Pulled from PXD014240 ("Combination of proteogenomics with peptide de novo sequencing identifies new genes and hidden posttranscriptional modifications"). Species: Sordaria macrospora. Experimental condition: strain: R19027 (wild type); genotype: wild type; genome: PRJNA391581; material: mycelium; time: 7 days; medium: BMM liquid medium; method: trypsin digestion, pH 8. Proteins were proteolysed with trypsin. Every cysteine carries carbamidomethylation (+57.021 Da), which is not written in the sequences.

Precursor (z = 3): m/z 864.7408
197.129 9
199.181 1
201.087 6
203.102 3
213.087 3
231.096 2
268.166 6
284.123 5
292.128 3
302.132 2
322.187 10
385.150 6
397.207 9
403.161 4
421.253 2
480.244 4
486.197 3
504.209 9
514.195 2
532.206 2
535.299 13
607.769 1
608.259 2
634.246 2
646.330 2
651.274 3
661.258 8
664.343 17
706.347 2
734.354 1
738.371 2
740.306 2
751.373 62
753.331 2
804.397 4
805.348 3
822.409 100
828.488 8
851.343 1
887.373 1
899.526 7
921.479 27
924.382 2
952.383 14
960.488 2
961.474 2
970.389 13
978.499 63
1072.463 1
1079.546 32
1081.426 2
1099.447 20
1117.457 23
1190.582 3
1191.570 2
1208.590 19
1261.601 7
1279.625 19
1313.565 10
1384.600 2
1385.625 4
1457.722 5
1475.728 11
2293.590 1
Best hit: TEN(-nh3)GFFSGFFPVAETGVASENVFR - 70%
Fragment assignments:
322.187  y2 +FR
421.253  y3 +V
535.299  y4 +N
664.343  y5 +E
751.373  y6 +S
822.409  y7 +A
921.479  y8 +V
978.499  y9 +G
1079.546  y10 +T
1208.590  y11 +E
1279.625  y12 +A
1475.728  y14 +PV
738.371  y14^2+
231.096  b2 +TE
532.206  b5 +N(-nh3)GF
970.389  b9
1117.457  b10 +F
1313.565  b12 +PV
1384.600  b13 +A
646.330  y5-H2O
734.354  y6-NH3
804.397  y7-H2O
960.488  y9-H2O
961.474  y9-NH3
1190.582  y11-H2O
1191.570  y11-NH3
1261.601  y12-H2O
1457.722  y14-H2O
213.087  b2-H2O
514.195  b5-H2O
661.258  b6-H2O
952.383  b9-H2O
1099.447  b10-H2O
203.102  a2
504.209  a5
197.129  PV internal
201.087  AE internal
268.166  PVA internal
284.123  AET-H2O internal
292.128  FSG internal
302.132  AET internal
397.207  PVAE internal